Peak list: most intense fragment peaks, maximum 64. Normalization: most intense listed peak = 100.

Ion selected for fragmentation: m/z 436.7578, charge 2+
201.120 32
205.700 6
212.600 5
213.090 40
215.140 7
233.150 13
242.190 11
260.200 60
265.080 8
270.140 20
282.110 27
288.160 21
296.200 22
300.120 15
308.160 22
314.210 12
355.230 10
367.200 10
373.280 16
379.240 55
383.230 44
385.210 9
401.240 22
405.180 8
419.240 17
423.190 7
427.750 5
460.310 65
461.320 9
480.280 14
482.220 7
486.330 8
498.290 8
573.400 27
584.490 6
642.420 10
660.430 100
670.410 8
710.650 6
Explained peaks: [(260.200, "y2 +IK"), (373.280, "y3 +L"), (460.310, "y4 +S"), (573.400, "y5 +L"), (660.430, "y6 +S"), (379.240, "y7^2+ +P"), (213.090, "b2 +DP"), (300.120, "b3 +S"), (642.420, "y6-H2O"), (282.110, "b3-H2O"), (482.220, "b5-H2O"), (427.750, "p-H2O^2+"), (296.200, "internal-LSL-H2O"), (314.210, "internal-LSL"), (385.210, "internal-PSLS"), (401.240, "internal-SLSL"), (498.290, "internal-PSLSL")]
Leading candidate: DPSLSLIK, 99%
Modified residues: none
Calculated monoisotopic mass: 871.5015 Da
Precursor mass error: -0.5 ppm
Explained intensity: 63%
Bonds covered: 6 of 7
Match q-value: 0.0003
Specificity: one end was not made by the enzyme
Residues whose order the peaks leave open: I7-K8

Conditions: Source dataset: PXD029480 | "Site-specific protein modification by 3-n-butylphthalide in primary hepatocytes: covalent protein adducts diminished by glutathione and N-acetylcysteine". Sample species: Rattus norvegicus. Digestion was done with trypsin. Measurements were performed with Q Exactive HF-X as the instrument.